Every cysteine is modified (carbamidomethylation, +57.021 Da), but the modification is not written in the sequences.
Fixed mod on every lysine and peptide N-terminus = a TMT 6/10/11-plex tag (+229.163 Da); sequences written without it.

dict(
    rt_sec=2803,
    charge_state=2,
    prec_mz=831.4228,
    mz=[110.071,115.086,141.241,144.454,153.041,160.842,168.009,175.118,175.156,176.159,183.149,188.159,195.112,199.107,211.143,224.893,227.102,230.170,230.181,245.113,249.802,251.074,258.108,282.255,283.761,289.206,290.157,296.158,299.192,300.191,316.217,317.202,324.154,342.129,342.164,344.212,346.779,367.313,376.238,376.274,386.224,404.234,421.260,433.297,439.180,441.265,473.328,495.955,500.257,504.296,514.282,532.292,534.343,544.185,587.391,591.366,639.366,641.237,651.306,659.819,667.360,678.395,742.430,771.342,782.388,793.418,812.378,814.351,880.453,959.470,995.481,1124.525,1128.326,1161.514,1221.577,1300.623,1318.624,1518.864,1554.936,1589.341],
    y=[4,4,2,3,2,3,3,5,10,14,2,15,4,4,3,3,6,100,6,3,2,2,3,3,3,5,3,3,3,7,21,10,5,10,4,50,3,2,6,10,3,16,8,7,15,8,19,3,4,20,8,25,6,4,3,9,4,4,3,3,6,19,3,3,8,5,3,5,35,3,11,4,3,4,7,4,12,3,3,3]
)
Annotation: 376.274 = y1+ | 433.297 = y2+ | 534.343 = y3+ | 591.366 = y4+ | 678.395 = y5+ | 793.418 = y6+ | 880.453 = y7+ | 995.481 = y8+ | 1124.525 = y9+ | 1221.577 = y10+ | 1318.624 = y11+ | 659.819 = y11++ | 344.212 = b1+ | 441.265 = b2+ | 667.360 = b4+ | 782.388 = b5+ | 1300.623 = y11-H2O+ | 651.306 = y11-NH3++ | 316.217 = a1+ | 639.366 = a4+ | 324.154 = internal-PPE | 342.129 = internal-PEN[Deamidated] | 439.180 = internal-PPEN[Deamidated] | 544.185 = internal-PEN[Deamidated]SD | 641.237 = internal-PPEN[Deamidated]SD | 230.170 = cleaved tag
Proposed peptide: NPPEN[Deamidated]SDSGTGK
How sure: 0.99
Mods: deamidation on N5; Chemical formula: C63[13C]8H114N16[15N]2O27; Precursor error: +0.0 ppm; Cleavages seen: 11 of 11; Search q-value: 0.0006; Neutral mass: 1660.831 Da; Order not shown by the fragments: none

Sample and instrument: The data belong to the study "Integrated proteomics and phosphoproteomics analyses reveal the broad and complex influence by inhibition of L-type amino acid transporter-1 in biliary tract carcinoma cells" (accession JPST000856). The sample was prepared from Homo sapiens. Experimental condition: strain: KKU-100; material: biliary tract cancer cells; extract: whole proteome. The protease here was trypsin. Note that the instrument was Q Exactive.